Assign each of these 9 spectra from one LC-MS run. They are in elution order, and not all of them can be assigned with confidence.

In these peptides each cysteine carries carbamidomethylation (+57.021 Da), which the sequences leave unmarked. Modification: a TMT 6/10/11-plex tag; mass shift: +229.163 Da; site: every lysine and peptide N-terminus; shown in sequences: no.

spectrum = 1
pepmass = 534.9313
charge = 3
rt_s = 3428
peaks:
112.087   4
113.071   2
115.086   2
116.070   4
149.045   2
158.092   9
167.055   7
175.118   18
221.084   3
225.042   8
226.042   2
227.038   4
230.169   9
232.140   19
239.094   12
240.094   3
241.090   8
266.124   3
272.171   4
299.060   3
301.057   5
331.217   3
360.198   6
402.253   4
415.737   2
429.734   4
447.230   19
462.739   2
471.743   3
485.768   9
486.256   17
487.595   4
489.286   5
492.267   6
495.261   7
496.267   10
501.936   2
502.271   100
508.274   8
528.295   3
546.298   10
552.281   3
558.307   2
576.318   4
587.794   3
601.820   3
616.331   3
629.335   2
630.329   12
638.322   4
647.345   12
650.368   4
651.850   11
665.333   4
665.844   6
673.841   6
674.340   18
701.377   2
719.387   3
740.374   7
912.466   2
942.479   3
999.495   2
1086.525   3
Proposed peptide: TASSGS(ph)RTVSGGAR - fairly high, 90%; else TASS(ph)GSRTVSGGAR - very low, 10%
Localization is not certain.
Peak assignments, assuming the first: 112.087 imm. R-NH3 | 158.092 y_1-NH3+ | 175.118 y_1+ | 230.169 cleaved tag | 331.217 b_1+ | 360.198 y_4+ | 402.253 b_2+ | 429.734 b_7-H3PO4++ | 447.230 y_5+ | 489.286 b_3+ | 502.271 precursor-H3PO4+++ | 546.298 y_6+ | 552.281 y_12-H3PO4++ | 558.307 b_4-H2O+ | 576.318 b_4+ | 587.794 y_13-H3PO4++ | 601.820 b_11-H3PO4++ | 629.335 y_7-H2O+ | 647.345 y_7+ | 665.844 b_13-H3PO4++

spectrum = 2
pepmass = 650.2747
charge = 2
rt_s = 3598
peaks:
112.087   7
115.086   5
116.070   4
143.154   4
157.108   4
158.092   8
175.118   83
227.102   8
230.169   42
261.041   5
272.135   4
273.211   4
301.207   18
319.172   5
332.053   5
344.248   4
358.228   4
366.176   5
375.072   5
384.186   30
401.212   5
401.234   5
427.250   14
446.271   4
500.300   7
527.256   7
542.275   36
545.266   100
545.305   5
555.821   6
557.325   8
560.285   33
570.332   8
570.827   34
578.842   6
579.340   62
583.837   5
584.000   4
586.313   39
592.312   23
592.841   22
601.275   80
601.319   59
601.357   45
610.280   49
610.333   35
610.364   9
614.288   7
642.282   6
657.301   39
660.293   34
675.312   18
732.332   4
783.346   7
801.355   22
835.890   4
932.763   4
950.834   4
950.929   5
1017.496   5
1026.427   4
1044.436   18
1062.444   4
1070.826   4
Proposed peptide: AGS(ph)DDGSPER - high, 98%
Peak assignments: 112.087 imm. R-NH3 | 157.108 y_1-H2O+ | 158.092 y_1-NH3+ | 175.118 y_1+ | 227.102 internal-PE | 230.169 cleaved tag | 273.211 a_1+ | 301.207 b_1+ | 358.228 b_2+ | 384.186 y_3-NH3+ | 401.212 y_3+ | 427.250 b_3-H3PO4+ | 527.256 y_5-H2O+ | 542.275 b_4-H3PO4+ | 545.266 y_5+ | 642.282 y_6-H2O+ | 657.301 b_5-H3PO4+ | 660.293 y_6+ | 801.355 b_7-H3PO4+

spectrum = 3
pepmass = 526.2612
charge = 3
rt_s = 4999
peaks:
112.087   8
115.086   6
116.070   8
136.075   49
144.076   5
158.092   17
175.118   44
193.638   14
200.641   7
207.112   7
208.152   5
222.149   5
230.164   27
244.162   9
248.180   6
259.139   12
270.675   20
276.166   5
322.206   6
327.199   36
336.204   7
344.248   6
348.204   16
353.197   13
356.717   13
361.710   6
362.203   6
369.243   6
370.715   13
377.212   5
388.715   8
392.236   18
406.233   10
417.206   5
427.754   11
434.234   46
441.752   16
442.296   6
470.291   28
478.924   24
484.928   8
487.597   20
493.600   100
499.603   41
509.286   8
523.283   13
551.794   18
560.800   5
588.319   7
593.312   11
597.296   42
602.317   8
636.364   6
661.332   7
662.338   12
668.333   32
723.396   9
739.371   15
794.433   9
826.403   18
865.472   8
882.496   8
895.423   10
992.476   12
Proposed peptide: RTPS(ph)SAAYGTTR - fairly high, 95%
Peak assignments: 112.087 imm. R-NH3 | 136.075 imm. Y | 158.092 y_1-NH3+ | 175.118 y_1+ | 193.638 b_1++ | 244.162 b_2++ | 259.139 y_2-NH3+ | 276.166 y_2+ | 327.199 b_4-H3PO4++ | 370.715 b_5-H3PO4++ | 377.212 y_3+ | 406.233 b_6-H3PO4++ | 417.206 y_4-NH3+ | 434.234 y_4+ | 441.752 b_7-H3PO4++ | 470.291 b_2-NH3+ | 493.600 precursor-H3PO4+++ | 523.283 b_8-H3PO4++ | 551.794 b_9-H3PO4++ | 597.296 y_5+ | 602.317 b_10-H3PO4++ | 668.333 y_6+ | 739.371 y_7+ | 826.403 y_8+ | 882.496 b_7-H3PO4+ | 895.423 y_9-H3PO4+ | 992.476 y_10-H3PO4+

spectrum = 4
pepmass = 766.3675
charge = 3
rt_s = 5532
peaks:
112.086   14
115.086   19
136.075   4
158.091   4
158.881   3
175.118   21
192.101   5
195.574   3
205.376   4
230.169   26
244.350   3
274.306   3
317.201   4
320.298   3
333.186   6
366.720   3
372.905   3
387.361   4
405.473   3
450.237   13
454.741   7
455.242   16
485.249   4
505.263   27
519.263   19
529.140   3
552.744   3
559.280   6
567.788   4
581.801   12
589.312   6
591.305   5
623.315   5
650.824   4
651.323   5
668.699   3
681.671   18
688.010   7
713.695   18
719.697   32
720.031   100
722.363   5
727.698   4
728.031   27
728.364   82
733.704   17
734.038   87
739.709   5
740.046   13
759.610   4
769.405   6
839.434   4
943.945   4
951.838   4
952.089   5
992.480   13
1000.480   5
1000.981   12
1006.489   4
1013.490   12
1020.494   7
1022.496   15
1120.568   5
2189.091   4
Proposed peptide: SGAGSYREPPS(ph)PSRPESAR - high, 99%
Peak assignments: 112.086 imm. R-NH3 | 136.075 imm. Y | 158.091 y_1-NH3+ | 175.118 y_1+ | 230.169 cleaved tag | 317.201 b_1+ | 333.186 y_3+ | 450.237 y_8++ | 454.741 b_7++ | 519.263 b_8++ | 559.280 y_5+ | 567.788 b_9++ | 581.801 y_11-H3PO4++ | 589.312 b_5+ | 650.824 b_11-H3PO4++ | 651.323 b_11-H3PO4++ isotope | 733.704 precursor-H3PO4+++ | 1020.494 b_8-NH3+

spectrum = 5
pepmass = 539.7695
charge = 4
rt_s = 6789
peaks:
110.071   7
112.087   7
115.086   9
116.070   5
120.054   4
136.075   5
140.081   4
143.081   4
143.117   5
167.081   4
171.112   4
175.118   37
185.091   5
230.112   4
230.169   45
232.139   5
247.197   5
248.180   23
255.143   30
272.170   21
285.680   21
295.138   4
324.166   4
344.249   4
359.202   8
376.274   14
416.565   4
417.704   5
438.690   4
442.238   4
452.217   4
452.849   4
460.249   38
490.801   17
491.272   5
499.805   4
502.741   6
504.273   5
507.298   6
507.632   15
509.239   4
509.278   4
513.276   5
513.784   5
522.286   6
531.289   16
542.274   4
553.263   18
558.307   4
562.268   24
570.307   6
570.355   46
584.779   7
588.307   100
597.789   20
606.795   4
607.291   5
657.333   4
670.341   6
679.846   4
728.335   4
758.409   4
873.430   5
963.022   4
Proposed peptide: RTT(ph)PSSTTAADGLGATSPR - medium, 75%; else RT(ph)TPSSTTAADGLGATSPR - very low, 15%
Localization is not certain.
Peak assignments, assuming the first: 112.087 imm. R-NH3 | 115.086 internal-AA-CO | 143.081 internal-AA | 143.117 internal-GL-CO | 167.081 internal-PS-H2O | 171.112 internal-GL | 175.118 y_1+ | 185.091 internal-PS | 230.112 internal-GAT | 230.169 cleaved tag | 255.143 y_2-NH3+ | 272.170 y_2+ | 285.680 b_3-H3PO4++ | 359.202 y_3+ | 417.704 b_5-H2O++ | 442.238 y_4-H2O+ | 460.249 y_4+ | 513.276 y_5-H2O+ | 522.286 b_8-H3PO4++ | 531.289 y_5+ | 562.268 b_8-H2O++ | 570.355 b_3-H3PO4+ | 588.307 y_6+ | 597.789 b_9-H2O++ | 606.795 b_9++ | 728.335 b_12++ | 758.409 y_8+ | 873.430 y_9+

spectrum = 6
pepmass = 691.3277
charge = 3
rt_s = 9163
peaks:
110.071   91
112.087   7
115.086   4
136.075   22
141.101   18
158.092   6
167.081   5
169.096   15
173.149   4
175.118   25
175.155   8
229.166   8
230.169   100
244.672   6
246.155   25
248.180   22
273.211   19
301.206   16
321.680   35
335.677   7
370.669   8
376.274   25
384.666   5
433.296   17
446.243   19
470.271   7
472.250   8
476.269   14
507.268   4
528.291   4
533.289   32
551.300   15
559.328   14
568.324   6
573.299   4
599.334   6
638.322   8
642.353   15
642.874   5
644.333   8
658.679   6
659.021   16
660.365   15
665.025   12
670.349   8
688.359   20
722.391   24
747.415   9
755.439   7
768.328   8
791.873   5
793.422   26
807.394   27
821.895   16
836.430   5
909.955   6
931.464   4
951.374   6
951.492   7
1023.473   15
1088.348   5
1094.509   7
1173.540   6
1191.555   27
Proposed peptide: YT(ph)GHIPASEYATPEAR - high, 99%
Peak assignments: 110.071 imm. H | 112.087 imm. R-NH3 | 136.075 imm. Y | 158.092 y_1-NH3+ | 175.118 y_1+ | 230.169 cleaved tag | 246.155 y_2+ | 335.677 b_4-H3PO4++ | 384.666 b_4++ | 472.250 y_4+ | 476.269 b_2-H3PO4+ | 533.289 b_3-H3PO4+ | 573.299 y_5+ | 644.333 y_6+ | 670.349 b_4-H3PO4+ | 768.328 b_4+ | 807.394 y_7+ | 1023.473 y_9+ | 1094.509 y_10+ | 1173.540 y_11-H2O+ | 1191.555 y_11+

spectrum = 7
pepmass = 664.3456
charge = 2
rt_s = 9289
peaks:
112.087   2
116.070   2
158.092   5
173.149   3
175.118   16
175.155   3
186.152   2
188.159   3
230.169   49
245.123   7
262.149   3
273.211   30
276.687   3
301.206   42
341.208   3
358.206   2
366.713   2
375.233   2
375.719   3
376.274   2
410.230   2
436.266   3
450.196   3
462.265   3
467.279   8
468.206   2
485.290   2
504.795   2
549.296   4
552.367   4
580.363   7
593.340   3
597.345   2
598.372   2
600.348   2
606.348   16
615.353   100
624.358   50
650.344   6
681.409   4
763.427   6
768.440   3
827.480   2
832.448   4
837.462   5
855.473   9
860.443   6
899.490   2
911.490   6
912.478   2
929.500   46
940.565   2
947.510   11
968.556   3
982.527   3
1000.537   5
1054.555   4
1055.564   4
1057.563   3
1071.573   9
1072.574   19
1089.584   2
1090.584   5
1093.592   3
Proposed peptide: APS(ph)ITSSLSR - fairly high, 95%
Peak assignments: 112.087 imm. R-NH3 | 158.092 y_1-NH3+ | 175.118 y_1+ | 230.169 cleaved tag | 245.123 y_2-NH3+ | 262.149 y_2+ | 273.211 a_1+ | 301.206 b_1+ | 358.206 y_3-NH3+ | 375.233 y_3+ | 462.265 y_4+ | 467.279 b_3-H3PO4+ | 549.296 y_5+ | 580.363 b_4-H3PO4+ | 615.353 precursor-H3PO4++ | 650.344 y_6+ | 681.409 b_5-H3PO4+ | 763.427 y_7+ | 768.440 b_6-H3PO4+ | 832.448 y_8-H3PO4+ | 855.473 b_7-H3PO4+ | 929.500 y_9-H3PO4+ | 968.556 b_8-H3PO4+

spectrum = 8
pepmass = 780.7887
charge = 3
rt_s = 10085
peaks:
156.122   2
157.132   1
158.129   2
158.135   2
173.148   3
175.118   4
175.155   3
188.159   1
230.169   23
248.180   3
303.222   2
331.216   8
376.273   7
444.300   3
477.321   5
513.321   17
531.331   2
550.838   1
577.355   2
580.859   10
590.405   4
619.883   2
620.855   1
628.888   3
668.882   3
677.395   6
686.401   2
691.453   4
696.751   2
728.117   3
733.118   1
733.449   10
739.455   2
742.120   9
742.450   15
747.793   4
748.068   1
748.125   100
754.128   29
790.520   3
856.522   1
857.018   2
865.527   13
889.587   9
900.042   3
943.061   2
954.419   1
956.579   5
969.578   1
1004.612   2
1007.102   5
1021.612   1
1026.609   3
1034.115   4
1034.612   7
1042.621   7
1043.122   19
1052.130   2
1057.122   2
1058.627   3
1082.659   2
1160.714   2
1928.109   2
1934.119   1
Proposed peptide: TIS(ph)PKDRDVVTLTK - high, 99%
Peak assignments: 230.169 cleaved tag | 303.222 a_1+ | 331.216 b_1+ | 376.273 y_1+ | 444.300 b_2+ | 477.321 y_2+ | 513.321 b_3-H3PO4+ | 577.355 y_11+++ | 580.859 y_8++ | 590.405 y_3+ | 619.883 b_7-H3PO4++ | 677.395 b_8-H3PO4++ | 691.453 y_4+ | 748.125 precursor-H3PO4+++ | 790.520 y_5+ | 856.522 y_11-H2O++ | 857.018 y_11-NH3++ | 865.527 y_11++ | 889.587 y_6+ | 900.042 y_12-H3PO4++ | 956.579 y_13-H3PO4++ | 1004.612 y_7+ | 1082.659 b_6-H3PO4+ | 1160.714 y_8+

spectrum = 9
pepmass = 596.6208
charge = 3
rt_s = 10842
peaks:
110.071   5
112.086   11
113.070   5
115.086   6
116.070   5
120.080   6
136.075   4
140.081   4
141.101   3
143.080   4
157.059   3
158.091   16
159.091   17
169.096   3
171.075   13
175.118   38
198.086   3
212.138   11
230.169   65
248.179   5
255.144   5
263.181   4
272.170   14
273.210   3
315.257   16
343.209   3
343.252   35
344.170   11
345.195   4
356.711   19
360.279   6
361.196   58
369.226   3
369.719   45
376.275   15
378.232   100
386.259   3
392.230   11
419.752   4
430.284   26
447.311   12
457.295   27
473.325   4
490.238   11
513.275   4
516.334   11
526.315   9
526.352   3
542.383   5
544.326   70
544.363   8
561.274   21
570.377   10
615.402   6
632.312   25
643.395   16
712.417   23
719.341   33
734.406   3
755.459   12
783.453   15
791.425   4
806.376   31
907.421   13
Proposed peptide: LSNVS(ph)ATSSAAEWR - high, 99%
Peak assignments: 112.086 imm. R-NH3 | 115.086 internal-AA-CO | 143.080 internal-AA | 158.091 y_1-NH3+ | 159.091 imm. W | 175.118 y_1+ | 230.169 cleaved tag | 315.257 a_1+ | 343.252 b_1+ | 344.170 y_2-NH3+ | 361.196 y_2+ | 430.284 b_2+ | 490.238 y_3+ | 516.334 a_3+ | 526.315 b_3-H2O+ | 544.326 b_3+ | 561.274 y_4+ | 615.402 a_4+ | 632.312 y_5+ | 643.395 b_4+ | 712.417 b_5-H3PO4+ | 719.341 y_6+ | 783.453 b_6-H3PO4+ | 806.376 y_7+ | 907.421 y_8+

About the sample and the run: The specimen is from Chlamydomonas reinhardtii. The study asks how the kinase CDKL5 (LF5) is activated by LF2 and how its loss changes cilia in Chlamydomonas. Purified flagella from wild type and lf5 mutant cells, along with CDKL5 mutant and rescued strains, were compared by TMT-labelled proteomics and phosphoproteomics. Each run holds a TMT mix of several strains. Experimental condition: method: TMT 6-plex, Q Exactive Plus. The protease here was trypsin. The technique used to fragment the peptides was HCD.